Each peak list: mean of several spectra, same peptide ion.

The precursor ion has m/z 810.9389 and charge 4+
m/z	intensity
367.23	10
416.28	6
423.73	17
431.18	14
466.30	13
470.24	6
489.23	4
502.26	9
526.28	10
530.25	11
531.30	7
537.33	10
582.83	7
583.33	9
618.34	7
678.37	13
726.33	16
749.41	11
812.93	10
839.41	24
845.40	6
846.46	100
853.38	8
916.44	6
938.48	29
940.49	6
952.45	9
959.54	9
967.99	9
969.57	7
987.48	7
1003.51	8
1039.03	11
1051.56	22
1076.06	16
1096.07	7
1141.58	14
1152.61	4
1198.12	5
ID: KPAEDGQLVILAAGNKPLYDGMIPAFDVLGK
Match confidence: very likely
Modified residues: none
Elemental formula: C148H238N36O43S
Calculated monoisotopic mass: 3239.7264 Da
Explained intensity: 76%
Cleavages seen: 14 of 30
Assigned peaks:
y8 846.46
b9 938.48
b8 839.41
b10 1051.56
y8 2+ 423.73
b21 2+ 1076.06
b7 726.33
b22 2+ 1141.58
int(PAFD) 431.18
y6 678.37
y20 2+ 1039.03
y7 749.41
int(PAFDV) 530.25
b10 2+ 526.28
y18 2+ 967.99
b11 2+ M+1 583.33
y9 959.54
y19 2+ 1003.51
y5 531.30
b12 2+ 618.34
b11 2+ 582.83
y4 416.28
b23 2+ 1198.12
int(PLYD) 489.23

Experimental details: The sample is from Zea mays. Fragmentation method: CID.